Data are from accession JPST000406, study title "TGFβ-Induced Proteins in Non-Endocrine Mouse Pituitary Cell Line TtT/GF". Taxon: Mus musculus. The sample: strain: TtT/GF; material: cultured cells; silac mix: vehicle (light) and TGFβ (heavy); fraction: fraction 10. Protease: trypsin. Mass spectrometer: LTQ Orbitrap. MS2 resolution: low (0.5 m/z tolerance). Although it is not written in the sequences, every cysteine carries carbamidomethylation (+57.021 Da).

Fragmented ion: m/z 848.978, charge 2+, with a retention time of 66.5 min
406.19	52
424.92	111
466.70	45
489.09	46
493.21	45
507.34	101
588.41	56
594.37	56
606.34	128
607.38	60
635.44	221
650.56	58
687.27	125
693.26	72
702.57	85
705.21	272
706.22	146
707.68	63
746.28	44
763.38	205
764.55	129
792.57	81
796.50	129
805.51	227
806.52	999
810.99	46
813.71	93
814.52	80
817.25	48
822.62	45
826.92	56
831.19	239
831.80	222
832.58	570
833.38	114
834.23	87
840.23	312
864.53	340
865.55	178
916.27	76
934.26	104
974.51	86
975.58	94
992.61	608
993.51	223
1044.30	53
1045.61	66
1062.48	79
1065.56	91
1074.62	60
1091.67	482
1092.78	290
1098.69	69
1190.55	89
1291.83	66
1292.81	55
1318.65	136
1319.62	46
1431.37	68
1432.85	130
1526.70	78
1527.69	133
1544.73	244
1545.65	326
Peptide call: YLESLVQTQQQLIK[+6.0201] (prob. 99%)
Modified residues: a heavy SILAC label on K14
Elemental formula: C70[13C]6H127N19O24
Calculated monoisotopic mass: 1695.9503 Da
Share of listed intensity explained: 48%
Bonds covered: 10 of 13
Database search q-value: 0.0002
From protein: Sorting nexin-2 (Snx2, Q9CWK8)
Precursor neutral mass: 1695.941 Da
Residues whose order the peaks leave open: Y1-E3
Peak assignments: 507.34 -> y4; 635.44 -> y5 +Q; 763.38 -> y6 +Q; 864.53 -> y7 +T; 992.61 -> y8 +Q; 1091.67 -> y9 +V; 1291.83 -> y11 +SL; 406.19 -> b3 +YLE; 493.21 -> b4 +S; 606.34 -> b5 +L; 1062.48 -> b9; 1190.55 -> b10 +Q; 1318.65 -> b11 +Q; 1544.73 -> b13 +LI; 974.51 -> y8-H2O; 975.58 -> y8-NH3; 1074.62 -> y9-NH3; 588.41 -> b5-H2O; 687.27 -> b6-H2O; 1045.61 -> b9-NH3; 1526.70 -> b13-H2O; 840.23 -> precursor-H2O^2; 607.38 -> b5+i; 764.55 -> y6+i; 865.55 -> y7+i; 993.51 -> y8+i; 1092.78 -> y9+i; 1292.81 -> y11+i; 1319.62 -> b11+i